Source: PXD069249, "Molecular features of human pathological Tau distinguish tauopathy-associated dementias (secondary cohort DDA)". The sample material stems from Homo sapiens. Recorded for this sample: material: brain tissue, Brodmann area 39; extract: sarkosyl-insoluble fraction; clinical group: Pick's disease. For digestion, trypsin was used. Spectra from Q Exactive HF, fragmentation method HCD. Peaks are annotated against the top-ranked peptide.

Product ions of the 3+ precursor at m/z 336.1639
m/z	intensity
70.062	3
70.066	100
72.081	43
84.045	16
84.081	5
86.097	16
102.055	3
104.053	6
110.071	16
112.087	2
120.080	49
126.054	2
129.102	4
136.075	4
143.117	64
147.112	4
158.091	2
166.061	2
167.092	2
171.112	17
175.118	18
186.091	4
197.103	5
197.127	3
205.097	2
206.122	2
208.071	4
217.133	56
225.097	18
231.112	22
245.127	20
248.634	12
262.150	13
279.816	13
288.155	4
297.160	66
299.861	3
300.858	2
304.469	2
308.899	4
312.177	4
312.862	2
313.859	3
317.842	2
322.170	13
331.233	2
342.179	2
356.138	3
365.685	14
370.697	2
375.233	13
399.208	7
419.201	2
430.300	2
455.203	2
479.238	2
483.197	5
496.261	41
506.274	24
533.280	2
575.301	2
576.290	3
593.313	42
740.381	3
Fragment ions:
* 175.118 = y1
* 262.150 = y2
* 375.233 = y3
* 506.274 = y4
* 322.170 = y5^2
* 365.685 = y6^2
* 158.091 = y1-NH3
* 483.197 = b4-H2O
* 102.055 = a1
* 356.138 = internal SHM
* 84.045 = imm E-H2O
* 86.097 = imm L/I
* 104.053 = imm M
* 110.071 = imm H
* 112.087 = imm R-NH3
* 120.080 = imm F
Best match: EFSHMLSR
Confidence: probable
Next best: EHFSFSPR [outside chance]
Another sequence also explains some of the peaks.
Mods: none
Molecular formula: C43H67N13O13S
Bond coverage: 6 of 7
Observed mass: 1005.470 Da
Order taken from the database: E1-F2
Probably co-isolated: AVPFPPSHR (3+, m/z 336.52): b2 171.112, y2 312.177, y3 399.208, y4 496.261, y5 593.313, y6 740.381